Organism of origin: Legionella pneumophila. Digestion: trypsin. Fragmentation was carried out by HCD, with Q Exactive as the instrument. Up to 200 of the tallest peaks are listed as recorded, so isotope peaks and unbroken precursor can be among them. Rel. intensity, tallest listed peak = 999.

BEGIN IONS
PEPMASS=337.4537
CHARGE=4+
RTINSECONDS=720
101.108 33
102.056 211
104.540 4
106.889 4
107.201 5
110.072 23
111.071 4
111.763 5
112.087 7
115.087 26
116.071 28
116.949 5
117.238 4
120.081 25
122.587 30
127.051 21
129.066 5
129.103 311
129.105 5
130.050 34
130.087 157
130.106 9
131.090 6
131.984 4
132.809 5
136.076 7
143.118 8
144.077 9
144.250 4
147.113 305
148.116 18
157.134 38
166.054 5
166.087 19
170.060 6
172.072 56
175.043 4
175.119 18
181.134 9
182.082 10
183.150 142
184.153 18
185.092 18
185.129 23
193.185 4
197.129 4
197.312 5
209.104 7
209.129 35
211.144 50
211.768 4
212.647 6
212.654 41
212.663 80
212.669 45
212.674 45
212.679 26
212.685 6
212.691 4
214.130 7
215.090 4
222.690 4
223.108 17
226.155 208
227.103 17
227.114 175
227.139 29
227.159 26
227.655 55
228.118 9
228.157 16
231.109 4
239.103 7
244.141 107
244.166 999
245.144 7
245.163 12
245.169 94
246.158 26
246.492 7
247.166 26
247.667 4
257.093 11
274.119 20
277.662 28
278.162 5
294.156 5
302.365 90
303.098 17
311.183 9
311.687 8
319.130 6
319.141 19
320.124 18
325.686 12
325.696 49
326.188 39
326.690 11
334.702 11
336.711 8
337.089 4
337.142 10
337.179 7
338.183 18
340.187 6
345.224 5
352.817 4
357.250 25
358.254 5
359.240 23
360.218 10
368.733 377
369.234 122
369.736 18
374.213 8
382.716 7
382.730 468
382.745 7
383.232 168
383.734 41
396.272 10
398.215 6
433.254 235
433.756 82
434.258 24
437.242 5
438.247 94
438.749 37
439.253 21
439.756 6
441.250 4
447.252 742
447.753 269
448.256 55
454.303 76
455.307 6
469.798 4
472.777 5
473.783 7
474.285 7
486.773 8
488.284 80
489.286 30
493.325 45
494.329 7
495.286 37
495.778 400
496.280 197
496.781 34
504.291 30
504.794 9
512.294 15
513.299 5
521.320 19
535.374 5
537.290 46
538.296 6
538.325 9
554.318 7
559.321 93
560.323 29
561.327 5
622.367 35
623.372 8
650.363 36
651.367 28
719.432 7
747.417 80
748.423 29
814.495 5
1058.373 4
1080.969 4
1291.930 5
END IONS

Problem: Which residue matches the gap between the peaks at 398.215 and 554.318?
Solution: The spacing of 156.103 matches arginine (R), whose residue mass is 156.101.

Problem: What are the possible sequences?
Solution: SRPGRPIEPIPK (very high, 99%)

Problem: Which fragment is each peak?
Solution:
| m/z | ion |
|---|---|
| 101.108 | K immonium |
| 102.056 | E immonium |
| 112.087 | R-NH3 immonium |
| 122.587 | y2++ |
| 129.103 | y1-H2O |
| 130.087 | y1-NH3 |
| 131.090 | y1-NH3 iso1 |
| 147.113 | y1 |
| 148.116 | y1 iso1 |
| 183.150 | internal PI-CO |
| 184.153 | internal PI-CO iso1 |
| 211.144 | internal PI |
| 214.130 | internal GR |
| 226.155 | y2-H2O |
| 227.103 | internal EP |
| 227.114 | b2-NH3 |
| 227.139 | y2-NH3 |
| 227.655 | y4++ |
| 228.157 | y4++ iso1 |
| 244.141 | b2 |
| 244.166 | y2 |
| 245.144 | b2 iso1 |
| 245.169 | y2 iso1 |
| 277.662 | b5++ |
| 278.162 | b5++ iso1 |
| 311.183 | internal RPG |
| 326.188 | b6++ |
| 326.690 | b6++ iso1 |
| 340.187 | internal PIE |
| 357.250 | y3 |
| 358.254 | y3 iso1 |
| 382.730 | b7++ |
| 383.232 | b7++ iso1 |
| 383.734 | b7++ iso2 |
| 398.215 | b4 |
| 437.242 | internal PIEP |
| 438.247 | b8-H2O++ |
| 438.749 | b8-H2O++ iso1 |
| 439.253 | b8-H2O++ iso2 |
| 439.756 | b8-H2O++ iso3 |
| 447.252 | b8++ |
| 447.753 | b8++ iso1 |
| 448.256 | b8++ iso2 |
| 454.303 | y4 |
| 455.307 | y4 iso1 |
| 486.773 | b9-H2O++ |
| 495.778 | b9++ |
| 496.280 | b9++ iso1 |
| 496.781 | b9++ iso2 |
| 521.320 | internal PGRPI |
| 537.290 | b5-NH3 |
| 538.296 | b5-NH3 iso1 |
| 554.318 | b5 |
| 650.363 | internal PGRPIE |
| 651.367 | internal PGRPIE iso1 |

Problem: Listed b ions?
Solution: b2, b4, b5, b6, b7, b8 and b9.